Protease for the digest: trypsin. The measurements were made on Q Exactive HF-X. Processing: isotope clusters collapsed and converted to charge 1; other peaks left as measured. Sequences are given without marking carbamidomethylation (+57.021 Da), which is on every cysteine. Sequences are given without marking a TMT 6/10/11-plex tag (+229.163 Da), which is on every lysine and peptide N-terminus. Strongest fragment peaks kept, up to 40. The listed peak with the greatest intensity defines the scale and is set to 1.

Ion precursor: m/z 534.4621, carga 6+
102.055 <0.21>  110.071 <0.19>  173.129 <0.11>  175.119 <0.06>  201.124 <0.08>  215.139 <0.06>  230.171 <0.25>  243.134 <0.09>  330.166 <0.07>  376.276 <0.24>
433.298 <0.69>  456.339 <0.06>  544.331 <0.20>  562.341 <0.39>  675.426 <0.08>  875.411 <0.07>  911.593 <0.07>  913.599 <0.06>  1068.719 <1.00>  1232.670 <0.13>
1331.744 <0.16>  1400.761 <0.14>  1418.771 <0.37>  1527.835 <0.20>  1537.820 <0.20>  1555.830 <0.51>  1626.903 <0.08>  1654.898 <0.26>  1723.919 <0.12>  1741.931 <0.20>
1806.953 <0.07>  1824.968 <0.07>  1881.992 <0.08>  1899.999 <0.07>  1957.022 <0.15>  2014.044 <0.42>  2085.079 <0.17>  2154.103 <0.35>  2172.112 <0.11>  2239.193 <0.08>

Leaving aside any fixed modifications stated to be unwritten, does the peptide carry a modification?
The answer is no.

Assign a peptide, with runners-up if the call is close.
WNTEDKVSHVSTGGGASLELLEGK
Posterior probability: 99%
Lower-ranked matches: none in contention

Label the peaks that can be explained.
376.28  y1
433.30  y2
562.34  y3
675.43  y4
875.41  b5
1232.67  b6
1331.74  b7
1418.77  b8
1555.83  b9
1654.90  b10
1741.93  b11
1900.00  b13
1957.02  b14
2014.04  b15
2085.08  b16
2172.11  b17
544.33  y3-H2O
1400.76  b8-H2O
1537.82  b9-H2O
1723.92  b11-H2O
1824.97  b12-H2O
1881.99  b13-H2O
2154.10  b17-H2O
1527.84  a9
1626.90  a10
173.13  internal SL-CO
201.12  internal SL
215.14  internal LE-CO
243.13  internal LE
330.17  internal SLE
102.06  E immonium
110.07  H immonium
230.17  intact tag

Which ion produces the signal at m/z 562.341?
Identity of m/z 562.341: y3 - the last 3 residues (EGK), charge 1+.